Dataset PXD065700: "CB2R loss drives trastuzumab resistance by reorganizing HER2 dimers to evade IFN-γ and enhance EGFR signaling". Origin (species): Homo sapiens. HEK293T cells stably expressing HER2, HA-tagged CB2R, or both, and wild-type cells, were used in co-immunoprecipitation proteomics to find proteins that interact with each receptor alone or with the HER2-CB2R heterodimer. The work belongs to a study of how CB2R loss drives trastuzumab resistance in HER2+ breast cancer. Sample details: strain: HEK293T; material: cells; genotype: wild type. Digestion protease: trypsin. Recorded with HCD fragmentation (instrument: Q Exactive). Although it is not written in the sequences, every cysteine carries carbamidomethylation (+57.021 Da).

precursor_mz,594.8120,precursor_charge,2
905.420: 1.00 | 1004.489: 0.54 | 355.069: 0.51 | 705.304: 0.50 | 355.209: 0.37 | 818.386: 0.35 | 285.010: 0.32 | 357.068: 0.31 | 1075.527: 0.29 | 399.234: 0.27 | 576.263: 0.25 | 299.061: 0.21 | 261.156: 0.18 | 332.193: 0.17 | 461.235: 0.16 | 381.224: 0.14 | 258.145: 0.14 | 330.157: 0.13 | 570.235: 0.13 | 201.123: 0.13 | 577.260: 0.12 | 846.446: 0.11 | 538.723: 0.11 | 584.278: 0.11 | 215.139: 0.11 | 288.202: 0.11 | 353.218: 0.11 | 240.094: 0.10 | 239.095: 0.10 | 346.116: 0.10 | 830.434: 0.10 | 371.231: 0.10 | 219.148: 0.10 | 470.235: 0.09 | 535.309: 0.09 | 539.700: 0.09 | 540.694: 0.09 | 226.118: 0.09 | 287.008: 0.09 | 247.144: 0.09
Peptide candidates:
1. IAVSIEDEANK [0.99]
Monoisotopic mass: 1187.6034 Da
Cleavages seen: 9 of 10
From protein: Constitutive coactivator of PPAR-gamma-like protein 1 (FAM120A, Q9NZB2)
Order not fixed by the main ion series: N10-K11
Peak identities: 201.12 -> int(SI), 258.15 -> int(AVS), 261.16 -> y2, 332.19 -> y3, 353.22 -> b4-H2O, 371.23 -> b4, 461.24 -> y4, 576.26 -> y5, 705.30 -> y6, 818.39 -> y7, 905.42 -> y8, 1004.49 -> y9, 1075.53 -> y10